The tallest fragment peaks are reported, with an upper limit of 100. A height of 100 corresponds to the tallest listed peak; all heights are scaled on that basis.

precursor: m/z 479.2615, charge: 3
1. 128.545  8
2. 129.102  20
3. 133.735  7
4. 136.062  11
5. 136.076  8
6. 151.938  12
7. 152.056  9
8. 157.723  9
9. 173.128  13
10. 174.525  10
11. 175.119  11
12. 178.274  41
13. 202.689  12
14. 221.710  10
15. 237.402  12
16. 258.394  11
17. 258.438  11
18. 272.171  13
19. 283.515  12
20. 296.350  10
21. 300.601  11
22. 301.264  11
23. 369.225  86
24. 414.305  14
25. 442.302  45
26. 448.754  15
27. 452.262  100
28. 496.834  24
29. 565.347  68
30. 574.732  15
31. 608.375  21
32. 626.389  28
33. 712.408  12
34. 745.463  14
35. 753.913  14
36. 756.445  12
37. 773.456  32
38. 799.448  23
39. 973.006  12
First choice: KISLPSFIT(ph)PPR
Reliability: 99%
PTMs: phosphorylation on T9
Formula: C64H107N16O19P
Mass error: -0.6 ppm
Share of listed intensity explained: 60%
Neutral mass: 1434.763 Da
Fragment annotation:
| m/z | ion |
|---|---|
| 175.119 | y1+ |
| 272.171 | y2+ |
| 369.225 | y3+ |
| 414.305 | a4+ |
| 442.302 | b4+ |
| 448.754 | y8-H3PO4++ |
| 452.262 | y4-H3PO4+ |
| 565.347 | y5-H3PO4+ |
| 608.375 | b6-H2O+ |
| 626.389 | b6+ |
| 712.408 | y6-H3PO4+ |
| 745.463 | a7+ |
| 773.456 | b7+ |
| 799.448 | y7-H3PO4+ |

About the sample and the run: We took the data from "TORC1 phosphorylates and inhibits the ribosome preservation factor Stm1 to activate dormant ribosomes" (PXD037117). The study covers Saccharomyces cerevisiae and Homo sapiens. Cells lysed in guanidine HCl, reduced, alkylated with chloroacetamide, trypsin digested, C18 desalted, Fe(III)-IMAC phosphopeptide enrichment; EASY-nLC 1200 C18 nanoLC, Orbitrap Fusion Lumos DDA with HCD and Orbitrap MS2. Experimental condition: extract: phosphopeptides (Fe(III)-IMAC enrichment). The mass spectrometer used for acquisition was Orbitrap Fusion Lumos.